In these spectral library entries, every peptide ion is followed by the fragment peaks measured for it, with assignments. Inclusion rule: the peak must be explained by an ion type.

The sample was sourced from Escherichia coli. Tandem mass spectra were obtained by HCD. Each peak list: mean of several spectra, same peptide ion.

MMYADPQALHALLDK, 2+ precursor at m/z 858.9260
129.102 113 y1-18
130.086 81 y1-17
136.076 539 imm Y
147.113 156 y1
226.118 130 int. PQ
235.092 671 a2
244.129 105 y2-18
262.140 198 y2
263.088 857 b2
267.116 100 int. MY-28
295.111 93 int. MY
297.156 76 int. PQA
350.135 420 int. YAD
366.148 102 int. MYA
375.224 120 y3
426.151 361 b3
481.175 119 int. MYAD
488.309 93 y4
547.299 87 int. PQALH
553.322 290 y10^2
559.346 136 y5
612.215 107 b5
618.336 136 int. PQALHA
696.405 250 y6
727.886 72 y13^2
809.489 120 y7
880.525 157 y8
1105.637 999 y10
1220.664 232 y11
1291.701 185 y12
1454.766 139 y13
Estimated confidence: confident, 99%

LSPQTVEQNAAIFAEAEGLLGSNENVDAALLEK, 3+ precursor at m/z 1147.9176
120.081 397 imm F
129.102 155 y1-18
147.113 276 y1
219.113 183 int. FA
226.119 258 int. PQ
258.145 209 y2-18
276.156 255 y2
348.156 305 int. FAE
389.240 446 y3
502.324 403 y4
573.363 267 y5
608.340 260 b6-18
626.357 290 b6
644.403 277 y6
737.385 144 b7-18
759.426 443 y7
972.540 234 y9
979.477 172 b9-18
1101.587 156 y10
1139.570 457 b11
1215.614 178 y11
1235.628 150 b12-17
1252.653 361 b12
1302.655 323 y12
1342.665 160 y13-17
1359.674 999 y13
1472.758 296 y14
Estimated confidence: confident, 99%